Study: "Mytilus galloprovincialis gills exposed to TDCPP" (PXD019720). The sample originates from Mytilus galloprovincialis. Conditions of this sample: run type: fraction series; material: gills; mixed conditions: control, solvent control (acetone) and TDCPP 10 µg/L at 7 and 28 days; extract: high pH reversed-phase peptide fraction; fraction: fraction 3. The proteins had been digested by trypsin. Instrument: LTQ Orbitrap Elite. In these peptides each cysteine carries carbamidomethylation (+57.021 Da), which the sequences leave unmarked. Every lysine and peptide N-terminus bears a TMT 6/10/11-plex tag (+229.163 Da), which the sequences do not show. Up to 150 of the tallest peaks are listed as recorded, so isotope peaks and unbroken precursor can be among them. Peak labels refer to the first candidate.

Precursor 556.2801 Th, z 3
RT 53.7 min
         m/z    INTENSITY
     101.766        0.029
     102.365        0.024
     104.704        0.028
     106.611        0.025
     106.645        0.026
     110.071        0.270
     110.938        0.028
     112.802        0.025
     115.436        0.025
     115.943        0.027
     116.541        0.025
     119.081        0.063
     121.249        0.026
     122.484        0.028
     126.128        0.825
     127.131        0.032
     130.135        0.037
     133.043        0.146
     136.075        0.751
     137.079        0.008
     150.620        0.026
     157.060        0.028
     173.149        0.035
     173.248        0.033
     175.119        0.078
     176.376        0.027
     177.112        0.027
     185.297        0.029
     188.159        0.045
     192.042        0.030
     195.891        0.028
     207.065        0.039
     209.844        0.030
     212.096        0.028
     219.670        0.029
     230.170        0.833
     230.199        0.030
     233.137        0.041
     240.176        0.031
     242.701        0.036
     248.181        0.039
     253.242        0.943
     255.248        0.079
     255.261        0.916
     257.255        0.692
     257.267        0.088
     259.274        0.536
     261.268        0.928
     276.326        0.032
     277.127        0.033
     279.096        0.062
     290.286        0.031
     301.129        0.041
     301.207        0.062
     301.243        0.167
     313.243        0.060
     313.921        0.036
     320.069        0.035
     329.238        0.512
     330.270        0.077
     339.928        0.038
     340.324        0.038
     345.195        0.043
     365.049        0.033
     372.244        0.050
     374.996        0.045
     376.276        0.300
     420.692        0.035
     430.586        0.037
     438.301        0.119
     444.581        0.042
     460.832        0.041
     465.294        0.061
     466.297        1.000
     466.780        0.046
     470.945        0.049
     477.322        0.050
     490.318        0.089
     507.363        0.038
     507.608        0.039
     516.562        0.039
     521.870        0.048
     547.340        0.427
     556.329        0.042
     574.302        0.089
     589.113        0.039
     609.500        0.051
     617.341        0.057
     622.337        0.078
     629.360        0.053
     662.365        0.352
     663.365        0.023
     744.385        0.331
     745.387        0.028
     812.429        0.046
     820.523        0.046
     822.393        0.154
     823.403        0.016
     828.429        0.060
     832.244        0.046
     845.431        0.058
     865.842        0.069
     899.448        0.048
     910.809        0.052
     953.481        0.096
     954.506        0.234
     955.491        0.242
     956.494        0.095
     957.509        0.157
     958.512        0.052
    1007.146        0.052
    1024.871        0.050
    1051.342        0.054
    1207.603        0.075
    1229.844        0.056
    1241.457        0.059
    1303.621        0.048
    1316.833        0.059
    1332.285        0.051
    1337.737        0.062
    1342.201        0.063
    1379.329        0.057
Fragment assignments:
* 110.071 = immonium H
* 126.128 = tag reporter
* 127.131 = tag reporter
* 130.135 = tag reporter
* 133.043 = immonium C(cam)
* 136.075 = immonium Y
* 137.079 = immonium Y isotope
* 230.170 = intact tag
* 301.243 = a1
* 329.238 = b1
* 376.276 = y1
* 438.301 = a2
* 466.297 = b2
* 490.318 = y2
* 547.340 = y3
* 629.360 = b3
* 662.365 = y4
* 663.365 = y4 isotope
* 744.385 = b4
* 745.387 = b4 isotope
* 822.393 = y5
* 823.403 = y5 isotope
* 845.431 = b5
Proposed sequence: VHYDTCDGNK (0.99)
Precursor error: -0.1 ppm
Explained intensity: 43%
Backbone bonds with an ion: 9 of 9
Measured neutral mass: 1665.818 Da
Residues whose order the peaks leave open: none